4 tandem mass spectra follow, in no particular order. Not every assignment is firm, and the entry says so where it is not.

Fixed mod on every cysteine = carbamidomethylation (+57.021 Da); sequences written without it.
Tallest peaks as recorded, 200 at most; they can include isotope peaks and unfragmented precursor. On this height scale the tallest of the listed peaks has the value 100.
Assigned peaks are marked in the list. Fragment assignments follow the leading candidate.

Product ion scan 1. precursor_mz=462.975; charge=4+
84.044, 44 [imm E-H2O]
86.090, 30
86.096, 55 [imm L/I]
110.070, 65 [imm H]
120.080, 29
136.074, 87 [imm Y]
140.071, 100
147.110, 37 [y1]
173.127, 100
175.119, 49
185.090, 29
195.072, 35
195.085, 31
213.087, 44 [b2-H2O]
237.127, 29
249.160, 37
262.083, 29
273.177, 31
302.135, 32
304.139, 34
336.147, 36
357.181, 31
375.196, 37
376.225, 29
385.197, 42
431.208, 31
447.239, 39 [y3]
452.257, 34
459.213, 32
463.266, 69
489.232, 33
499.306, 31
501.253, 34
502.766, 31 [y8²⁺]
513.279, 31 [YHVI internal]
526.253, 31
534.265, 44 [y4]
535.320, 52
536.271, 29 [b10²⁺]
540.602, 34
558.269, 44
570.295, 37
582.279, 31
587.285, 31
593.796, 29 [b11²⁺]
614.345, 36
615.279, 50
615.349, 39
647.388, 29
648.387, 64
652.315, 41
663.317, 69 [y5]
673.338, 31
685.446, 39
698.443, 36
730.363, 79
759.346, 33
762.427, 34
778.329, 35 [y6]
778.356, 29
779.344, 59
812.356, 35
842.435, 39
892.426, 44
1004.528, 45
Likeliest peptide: ETGGTYHVILDESHYK (0.90)

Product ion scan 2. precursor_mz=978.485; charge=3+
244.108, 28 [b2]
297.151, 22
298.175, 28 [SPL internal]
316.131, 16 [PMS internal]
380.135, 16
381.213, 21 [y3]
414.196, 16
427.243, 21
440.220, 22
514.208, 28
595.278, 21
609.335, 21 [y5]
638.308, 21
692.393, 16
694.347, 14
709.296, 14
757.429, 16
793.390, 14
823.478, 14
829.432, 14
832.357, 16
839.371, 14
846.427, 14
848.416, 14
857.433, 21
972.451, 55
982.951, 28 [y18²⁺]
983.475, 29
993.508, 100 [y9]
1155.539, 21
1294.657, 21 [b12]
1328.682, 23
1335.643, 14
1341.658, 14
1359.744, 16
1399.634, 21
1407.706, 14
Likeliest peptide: GWTPSVDLLPPMSPLSFDPASEEVYAK (0.60)

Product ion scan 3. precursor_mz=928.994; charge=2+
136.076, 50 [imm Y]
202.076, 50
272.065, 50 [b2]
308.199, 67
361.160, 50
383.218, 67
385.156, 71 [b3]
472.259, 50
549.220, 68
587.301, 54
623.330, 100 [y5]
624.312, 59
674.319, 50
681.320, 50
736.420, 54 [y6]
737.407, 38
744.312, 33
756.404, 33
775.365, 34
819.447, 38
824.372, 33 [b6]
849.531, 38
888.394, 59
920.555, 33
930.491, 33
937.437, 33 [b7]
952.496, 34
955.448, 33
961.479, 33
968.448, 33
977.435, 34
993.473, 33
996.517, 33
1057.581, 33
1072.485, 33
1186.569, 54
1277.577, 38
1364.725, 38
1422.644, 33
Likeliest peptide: [Gln->pyro-Glu]-QCLYLYLALLPQNHK (0.90)

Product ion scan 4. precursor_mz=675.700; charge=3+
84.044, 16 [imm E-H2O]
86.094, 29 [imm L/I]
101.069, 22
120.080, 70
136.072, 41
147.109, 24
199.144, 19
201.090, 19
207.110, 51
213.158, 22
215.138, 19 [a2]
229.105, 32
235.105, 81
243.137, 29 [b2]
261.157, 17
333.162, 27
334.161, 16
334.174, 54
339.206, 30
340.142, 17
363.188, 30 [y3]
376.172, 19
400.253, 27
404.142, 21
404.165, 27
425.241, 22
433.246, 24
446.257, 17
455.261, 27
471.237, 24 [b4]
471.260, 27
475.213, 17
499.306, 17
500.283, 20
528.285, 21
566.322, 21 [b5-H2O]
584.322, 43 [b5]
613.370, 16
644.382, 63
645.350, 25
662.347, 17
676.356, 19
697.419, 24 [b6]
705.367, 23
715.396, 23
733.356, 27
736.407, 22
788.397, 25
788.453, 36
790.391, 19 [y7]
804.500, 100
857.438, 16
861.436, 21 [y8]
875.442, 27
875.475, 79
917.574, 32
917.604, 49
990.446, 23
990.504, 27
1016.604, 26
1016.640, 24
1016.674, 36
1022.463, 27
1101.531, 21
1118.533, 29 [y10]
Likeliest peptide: LELDILPLQEANAELSEK (0.90)

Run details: Derived from Homo sapiens. The proteins were cleaved with trypsin. Run on TripleTOF 5600.